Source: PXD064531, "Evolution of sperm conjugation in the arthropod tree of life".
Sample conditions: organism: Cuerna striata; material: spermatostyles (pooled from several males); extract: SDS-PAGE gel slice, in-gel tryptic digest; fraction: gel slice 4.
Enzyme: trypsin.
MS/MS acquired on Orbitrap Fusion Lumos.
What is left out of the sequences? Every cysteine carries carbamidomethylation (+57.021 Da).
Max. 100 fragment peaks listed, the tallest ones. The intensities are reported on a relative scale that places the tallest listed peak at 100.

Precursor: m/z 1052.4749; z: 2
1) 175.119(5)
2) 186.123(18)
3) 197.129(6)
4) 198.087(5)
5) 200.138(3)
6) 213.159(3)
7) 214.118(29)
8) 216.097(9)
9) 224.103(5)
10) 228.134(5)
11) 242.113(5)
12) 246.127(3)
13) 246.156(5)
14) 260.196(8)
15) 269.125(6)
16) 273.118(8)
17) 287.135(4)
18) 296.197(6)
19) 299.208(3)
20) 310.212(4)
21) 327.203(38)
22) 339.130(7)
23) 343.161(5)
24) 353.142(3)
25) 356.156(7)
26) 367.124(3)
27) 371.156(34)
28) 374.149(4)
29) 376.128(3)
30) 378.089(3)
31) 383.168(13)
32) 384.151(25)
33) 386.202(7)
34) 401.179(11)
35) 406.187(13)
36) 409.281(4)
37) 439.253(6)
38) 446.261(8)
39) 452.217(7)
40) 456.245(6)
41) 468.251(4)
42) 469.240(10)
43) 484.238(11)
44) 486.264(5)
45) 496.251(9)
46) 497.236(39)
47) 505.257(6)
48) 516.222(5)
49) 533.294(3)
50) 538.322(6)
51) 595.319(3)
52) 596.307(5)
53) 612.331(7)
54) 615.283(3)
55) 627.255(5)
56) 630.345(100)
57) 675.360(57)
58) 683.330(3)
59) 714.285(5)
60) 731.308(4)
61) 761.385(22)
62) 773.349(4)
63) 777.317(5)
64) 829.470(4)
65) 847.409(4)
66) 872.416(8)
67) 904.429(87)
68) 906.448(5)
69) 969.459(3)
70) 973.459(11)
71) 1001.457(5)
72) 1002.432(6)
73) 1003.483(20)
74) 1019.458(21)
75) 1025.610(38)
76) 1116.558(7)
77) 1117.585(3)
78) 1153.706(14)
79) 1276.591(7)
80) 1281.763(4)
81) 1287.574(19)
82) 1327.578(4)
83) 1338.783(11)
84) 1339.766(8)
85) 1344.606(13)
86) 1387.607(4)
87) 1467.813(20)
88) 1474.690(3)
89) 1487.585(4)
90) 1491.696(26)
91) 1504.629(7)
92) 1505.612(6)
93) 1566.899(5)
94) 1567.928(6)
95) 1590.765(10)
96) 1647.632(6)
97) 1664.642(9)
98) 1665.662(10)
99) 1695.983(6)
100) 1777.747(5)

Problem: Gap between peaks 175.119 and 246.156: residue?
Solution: A residue mass of 71.037, that of alanine (A), matches the observed gap of 71.037.

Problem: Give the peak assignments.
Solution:
175.119: y1
246.156: y2
406.187: y3
505.257: y4
675.360: y6
847.409: y8
904.429: y9
1019.458: y10
1287.574: y13
1344.606: y14
1504.629: y15
1664.642: y16
1777.747: y17
214.118: b2
327.203: b3
1001.457: y10-H2O
1002.432: y10-NH3
1327.578: y14-NH3
1487.585: y15-NH3
1647.632: y16-NH3
186.123: a2
299.208: a3
269.125: internal PGN
343.161: internal GDGL
378.089: internal CCG
384.151: internal PGNN[+0.9840]

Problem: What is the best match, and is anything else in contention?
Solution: NVLICCGPGNN[+0.9840]GGDGLVCAR
ID confidence: firm

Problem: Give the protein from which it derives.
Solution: NAD(P)H-hydrate epimerase (g.25498, A0A1B6FG01, Cuerna arida), residues 105 to 124; it is shared, with other genes numbering 1.

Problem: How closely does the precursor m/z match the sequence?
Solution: The calculated m/z equals 1052.4721; accordingly, the error equals +2.7 ppm.